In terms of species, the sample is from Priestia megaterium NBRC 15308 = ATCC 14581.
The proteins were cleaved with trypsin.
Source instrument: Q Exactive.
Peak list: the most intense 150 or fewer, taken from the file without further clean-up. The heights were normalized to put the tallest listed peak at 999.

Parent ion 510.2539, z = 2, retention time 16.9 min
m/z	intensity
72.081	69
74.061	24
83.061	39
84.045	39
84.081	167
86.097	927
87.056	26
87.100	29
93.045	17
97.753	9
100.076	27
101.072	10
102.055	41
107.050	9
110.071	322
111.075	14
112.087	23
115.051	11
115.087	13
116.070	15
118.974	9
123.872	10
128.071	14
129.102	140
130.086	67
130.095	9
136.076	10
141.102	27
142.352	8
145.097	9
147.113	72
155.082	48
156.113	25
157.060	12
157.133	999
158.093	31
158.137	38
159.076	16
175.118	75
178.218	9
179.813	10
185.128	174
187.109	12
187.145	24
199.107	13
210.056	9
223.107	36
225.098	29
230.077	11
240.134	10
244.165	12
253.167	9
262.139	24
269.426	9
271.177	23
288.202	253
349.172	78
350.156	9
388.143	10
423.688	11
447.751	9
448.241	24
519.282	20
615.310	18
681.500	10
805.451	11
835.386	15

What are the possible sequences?
#1 ALSDNAVSDK, high

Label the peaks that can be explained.
72.081: Imm-V
84.081: Imm-K-NH3
86.097: Imm-L/I
87.056: Imm-N
87.100: Imm-L/I isotope
129.102: y1-H2O+
130.086: y1-NH3+
147.113: y1+
157.133: a2+
158.137: a2+ isotope
185.128: b2+
187.109: int(VS)
230.077: int(DN)
244.165: a3+
262.139: y2+
349.172: y3+
448.241: y4+
519.282: y5+
615.310: y6-H2O+
835.386: y8+

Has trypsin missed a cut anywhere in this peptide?
There are none.

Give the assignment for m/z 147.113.
The ion y1+ accounts for m/z 147.113: the last residue (K), charge 1+.